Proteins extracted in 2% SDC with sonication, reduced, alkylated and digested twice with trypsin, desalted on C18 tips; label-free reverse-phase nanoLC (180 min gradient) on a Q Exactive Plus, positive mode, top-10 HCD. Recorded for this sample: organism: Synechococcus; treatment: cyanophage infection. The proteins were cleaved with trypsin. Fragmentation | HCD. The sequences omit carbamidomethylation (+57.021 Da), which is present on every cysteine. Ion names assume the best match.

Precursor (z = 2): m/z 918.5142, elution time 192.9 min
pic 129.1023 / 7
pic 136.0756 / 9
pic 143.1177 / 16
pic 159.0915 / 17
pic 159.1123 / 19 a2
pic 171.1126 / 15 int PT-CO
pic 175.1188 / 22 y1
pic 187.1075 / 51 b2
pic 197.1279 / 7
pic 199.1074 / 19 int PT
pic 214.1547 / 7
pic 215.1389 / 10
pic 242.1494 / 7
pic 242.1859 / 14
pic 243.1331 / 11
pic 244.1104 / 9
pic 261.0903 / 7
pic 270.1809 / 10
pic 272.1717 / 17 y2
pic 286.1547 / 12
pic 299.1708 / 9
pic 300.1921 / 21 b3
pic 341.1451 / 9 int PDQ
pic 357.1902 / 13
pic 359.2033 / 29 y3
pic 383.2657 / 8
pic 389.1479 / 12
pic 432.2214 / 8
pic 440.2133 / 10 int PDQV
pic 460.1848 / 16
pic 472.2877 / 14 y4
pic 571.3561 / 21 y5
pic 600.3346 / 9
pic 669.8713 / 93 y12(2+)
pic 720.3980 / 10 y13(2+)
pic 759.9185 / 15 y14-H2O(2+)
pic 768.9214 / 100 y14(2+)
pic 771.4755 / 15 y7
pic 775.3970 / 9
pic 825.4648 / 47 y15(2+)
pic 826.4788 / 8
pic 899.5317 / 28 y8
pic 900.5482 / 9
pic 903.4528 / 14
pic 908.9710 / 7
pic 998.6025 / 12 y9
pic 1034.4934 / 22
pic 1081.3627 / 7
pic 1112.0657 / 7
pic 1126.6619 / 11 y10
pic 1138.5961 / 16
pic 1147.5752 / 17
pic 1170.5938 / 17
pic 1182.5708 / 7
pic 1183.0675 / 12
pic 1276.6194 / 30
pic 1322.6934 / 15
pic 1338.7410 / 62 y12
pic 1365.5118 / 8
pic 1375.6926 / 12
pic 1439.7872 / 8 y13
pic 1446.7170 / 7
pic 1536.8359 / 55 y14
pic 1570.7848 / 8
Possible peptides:
* SVLPTPDQVQSIVLSPR: almost certain, 99%
Formula: C81H138N22O26
Theoretical neutral mass: 1835.0153 Da
Mass error: -0.8 ppm
Explained intensity: 61%
Bonds covered: 13 of 16
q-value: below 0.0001
Stretches of unproven order: S1-V2, P6-D7, S11-I12
Likely also present: MEQAVELMQETLAADR, 2+, precursor 917.94. Ions: b2 (261.09), b3 (389.15), y4 (432.22), b4 (460.18), y7 (775.40), y8 (903.45), y9 (1034.49), y10 (1147.58), y11 (1276.62), y12 (1375.69), y13 (1446.72)